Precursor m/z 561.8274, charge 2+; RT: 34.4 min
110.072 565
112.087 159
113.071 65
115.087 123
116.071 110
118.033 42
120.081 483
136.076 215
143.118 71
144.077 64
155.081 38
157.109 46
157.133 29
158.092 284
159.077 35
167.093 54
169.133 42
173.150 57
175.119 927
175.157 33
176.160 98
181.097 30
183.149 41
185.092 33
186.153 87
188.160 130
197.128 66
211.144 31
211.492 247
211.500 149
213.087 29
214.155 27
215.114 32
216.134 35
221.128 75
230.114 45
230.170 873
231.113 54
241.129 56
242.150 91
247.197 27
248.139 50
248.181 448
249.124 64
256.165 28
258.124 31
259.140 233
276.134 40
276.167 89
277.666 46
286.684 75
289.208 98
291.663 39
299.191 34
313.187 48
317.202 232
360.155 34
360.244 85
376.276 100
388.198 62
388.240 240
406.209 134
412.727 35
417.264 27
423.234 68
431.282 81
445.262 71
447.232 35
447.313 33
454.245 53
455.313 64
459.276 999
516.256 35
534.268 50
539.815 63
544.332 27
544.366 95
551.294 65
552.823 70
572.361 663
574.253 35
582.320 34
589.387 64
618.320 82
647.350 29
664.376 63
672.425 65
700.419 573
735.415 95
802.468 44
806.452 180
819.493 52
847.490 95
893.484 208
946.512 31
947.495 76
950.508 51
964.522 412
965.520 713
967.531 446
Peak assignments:
m/z 175.119: y1 +R
m/z 276.167: y2 +T
m/z 423.234: y3 +F
m/z 551.294: y4 +Q
m/z 664.376: y5 +I
m/z 735.415: y6 +A
m/z 806.452: y7 +A
m/z 317.202: b1 +[+229.1629]-S
m/z 388.240: b2 +A
m/z 459.276: b3 +A
m/z 572.361: b4 +I
m/z 700.419: b5 +Q
m/z 847.490: b6 +F
m/z 157.109: y1-H2O
m/z 158.092: y1-NH3
m/z 259.140: y2-NH3
m/z 406.209: y3-NH3
m/z 534.268: y4-NH3
m/z 647.350: y5-NH3
m/z 289.208: a1
m/z 360.244: a2
m/z 431.282: a3
m/z 544.366: a4
m/z 672.425: a5
m/z 819.493: a6
m/z 552.823: precursor-H2O++
m/z 214.155: internal IQ-CO
m/z 221.128: internal FT-CO
m/z 231.113: internal FT-H2O
m/z 242.150: internal IQ
m/z 248.139: internal QF-CO
m/z 249.124: internal FT
m/z 256.165: internal AAI
m/z 276.134: internal QF
m/z 313.187: internal AIQ
m/z 112.087: imm R-NH3
m/z 120.081: imm F
m/z 230.170: intact tag
Candidate: [+229.1629]-SAAIQFTR
Reliability: 0.99
Formula: C47[13C]4H84N13[15N]O14 | Backbone bonds with an ion: 7 of 7 | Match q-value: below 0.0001

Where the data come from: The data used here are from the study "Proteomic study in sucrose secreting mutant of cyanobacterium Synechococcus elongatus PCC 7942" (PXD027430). The sample was prepared from Synechococcus elongatus PCC 7942 = FACHB-805. Conditions of this sample: strain: PCC 7942. The peptides come from proteins digested with trypsin. Note that the instrument was Q Exactive HF.